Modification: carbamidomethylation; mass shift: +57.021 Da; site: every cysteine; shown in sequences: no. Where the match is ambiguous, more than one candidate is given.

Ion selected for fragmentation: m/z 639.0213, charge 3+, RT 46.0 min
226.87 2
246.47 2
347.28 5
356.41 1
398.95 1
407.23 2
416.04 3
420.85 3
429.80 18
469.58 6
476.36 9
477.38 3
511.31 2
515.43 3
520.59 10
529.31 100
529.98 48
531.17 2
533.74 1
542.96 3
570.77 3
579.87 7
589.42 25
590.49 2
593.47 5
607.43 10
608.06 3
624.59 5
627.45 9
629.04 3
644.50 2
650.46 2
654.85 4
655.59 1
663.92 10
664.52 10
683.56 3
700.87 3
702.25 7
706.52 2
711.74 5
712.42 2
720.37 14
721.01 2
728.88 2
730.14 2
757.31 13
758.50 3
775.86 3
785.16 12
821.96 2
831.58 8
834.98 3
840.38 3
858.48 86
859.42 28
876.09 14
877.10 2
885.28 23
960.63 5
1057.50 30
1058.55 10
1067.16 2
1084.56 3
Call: KCLLELTPEEIIETVK
Confidence: very strong
Alternatives: -
Mods: only the fixed ones; Molecular formula: C85H147N19O28S; Calculated monoisotopic mass: 1914.0384 Da; Explained intensity: 75%; Protein: NADH-quinone oxidoreductase subunit NuoF (FXB42_01830, A0A5D0WX77); Protein positions: 131-146; Species: Acetobacterium wieringae; Stretches of unproven order: K1-L4, T14-K16
Explained peaks: 347.28 = y3 +TVK, 476.36 = y4 +E, 589.42 = y5 +I, 831.58 = y7 +EI, 960.63 = y8 +E, 1057.50 = y9 +P, 529.31 = y9++, 579.87 = y10++ +T, 700.87 = y12++ +EL, 515.43 = b4, 644.50 = b5 +E, 858.48 = b7 +LT, 429.80 = b7++, 1084.56 = b9 +PE, 542.96 = b9++, 607.43 = b10++ +E, 663.92 = b11++ +I, 720.37 = b12++ +I, 785.16 = b13++ +E, 520.59 = y9-H2O++, 876.09 = b15-H2O++, 627.45 = y11-H2O++ or b5-NH3, 757.31 = b6 or y13++, 885.28 = b15++ or y15-H2O++, 477.38 = y4 isotope, 590.49 = y5 isotope, 859.42 = b7 isotope, 1058.55 = y9 isotope

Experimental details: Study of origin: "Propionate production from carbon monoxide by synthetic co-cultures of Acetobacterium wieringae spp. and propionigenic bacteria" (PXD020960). Species in the dataset: Acetobacterium wieringae and Anaerotignum neopropionicum DSM 3847. Experimental condition: strain: Acetobacterium wieringae strain JM + Anaerotignum neopropionicum DSM 3847; material: cell pellet; treatment: carbon monoxide with 20 mM acetate; medium: basal medium with 1 mM formate, 0.1 g/L yeast extract, 20 mM acetate, CO/N2/CO2 (50:30:20) headspace; time: day 4; extract: SDS lysate, in-gel trypsin digest; fraction: gel slice 2. Digest: trypsin. Spectra from LTQ Orbitrap, fragmentation method CID. Expect fragment mass errors of up to 0.5 m/z.